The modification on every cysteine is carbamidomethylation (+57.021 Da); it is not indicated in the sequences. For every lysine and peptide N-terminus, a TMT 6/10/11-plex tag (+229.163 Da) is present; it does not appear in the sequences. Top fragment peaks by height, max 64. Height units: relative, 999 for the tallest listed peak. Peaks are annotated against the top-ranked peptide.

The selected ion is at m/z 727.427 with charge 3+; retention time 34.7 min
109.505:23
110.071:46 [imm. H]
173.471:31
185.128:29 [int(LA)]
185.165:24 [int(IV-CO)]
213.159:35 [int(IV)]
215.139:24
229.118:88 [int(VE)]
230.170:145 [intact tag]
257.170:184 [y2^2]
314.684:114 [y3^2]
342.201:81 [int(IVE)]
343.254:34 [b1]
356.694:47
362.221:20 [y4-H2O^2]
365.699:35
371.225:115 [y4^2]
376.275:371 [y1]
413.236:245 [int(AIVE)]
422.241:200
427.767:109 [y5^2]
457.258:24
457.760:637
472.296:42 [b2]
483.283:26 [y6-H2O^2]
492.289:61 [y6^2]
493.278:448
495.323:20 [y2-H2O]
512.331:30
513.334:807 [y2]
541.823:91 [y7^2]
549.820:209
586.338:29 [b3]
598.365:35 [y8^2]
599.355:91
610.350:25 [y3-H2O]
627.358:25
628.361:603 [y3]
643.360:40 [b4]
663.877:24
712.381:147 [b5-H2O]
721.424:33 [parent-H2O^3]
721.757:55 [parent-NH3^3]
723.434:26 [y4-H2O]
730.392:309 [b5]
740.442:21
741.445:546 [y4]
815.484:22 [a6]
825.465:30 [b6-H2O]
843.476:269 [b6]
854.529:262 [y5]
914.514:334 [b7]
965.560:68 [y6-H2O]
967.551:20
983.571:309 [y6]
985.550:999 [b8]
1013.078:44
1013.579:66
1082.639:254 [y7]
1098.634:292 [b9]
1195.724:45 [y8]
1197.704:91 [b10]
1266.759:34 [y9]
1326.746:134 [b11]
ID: LENGSLAAIVEIIDHK (confidence 99%)
Monoisotopic mass: 2179.2618 Da
Matched intensity: 79%
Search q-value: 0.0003
Protein's organism: Chaetomium thermophilum
Neutral mass: 2179.259 Da

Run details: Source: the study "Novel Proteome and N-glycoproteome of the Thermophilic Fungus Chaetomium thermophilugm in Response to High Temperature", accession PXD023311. Sample organism: Thermochaetoides thermophila. Sample details: strain: CGMCC 3.17990; material: mycelium; medium: CCM medium; time: 3 days growth; temperature: 30, 50 and 55 °C mixed in one TMT set; fraction: 6. Digestion: trypsin. Instrument and fragmentation method: Q Exactive Plus, HCD.